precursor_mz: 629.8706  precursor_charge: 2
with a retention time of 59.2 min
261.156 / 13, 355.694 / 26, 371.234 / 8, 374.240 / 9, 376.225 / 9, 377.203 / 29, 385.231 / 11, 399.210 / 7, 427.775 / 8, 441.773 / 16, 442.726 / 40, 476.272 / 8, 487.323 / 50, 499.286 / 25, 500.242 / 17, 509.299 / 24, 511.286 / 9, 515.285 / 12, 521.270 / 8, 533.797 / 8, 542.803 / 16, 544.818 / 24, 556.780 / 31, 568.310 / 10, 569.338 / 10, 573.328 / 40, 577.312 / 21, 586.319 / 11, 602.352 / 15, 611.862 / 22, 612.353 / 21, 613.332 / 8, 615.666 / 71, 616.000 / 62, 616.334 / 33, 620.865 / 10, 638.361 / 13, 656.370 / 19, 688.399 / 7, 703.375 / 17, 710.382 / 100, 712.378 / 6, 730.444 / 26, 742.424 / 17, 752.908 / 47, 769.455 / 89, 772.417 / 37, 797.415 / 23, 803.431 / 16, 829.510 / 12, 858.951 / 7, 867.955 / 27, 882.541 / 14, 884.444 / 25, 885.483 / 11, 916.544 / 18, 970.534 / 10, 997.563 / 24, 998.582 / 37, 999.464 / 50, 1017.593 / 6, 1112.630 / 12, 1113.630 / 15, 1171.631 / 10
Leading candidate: IGATSVKDILNK [99%]
Modifications: none | Molecular formula: C55H99N15O18 | Backbone bonds with an ion: 11 of 11 | Residues whose order the peaks leave open: none
Ion assignments: y2 at 261.156, y3 at 374.240, y4 at 487.323, y9 2+ at 509.299, b6-H2O at 511.286, y10 2+ at 544.818, y11 2+ at 573.328, y5 at 602.352, prec-H2O 2+ at 620.865, y6 at 730.444, b8 at 772.417, y7 at 829.510, y8 at 916.544, b10 at 998.582, y9 at 1017.593, b11 at 1112.630, b11 isotope at 1113.630

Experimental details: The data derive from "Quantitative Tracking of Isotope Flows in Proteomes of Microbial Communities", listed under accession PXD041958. The sample: organism: acid mine drainage microbial community; material: biofilm; time: time point 0; setting: laboratory bioreactor, 40 °C, aerobic. Protease used: trypsin. Spectra were recorded on LTQ Orbitrap Velos using CID fragmentation.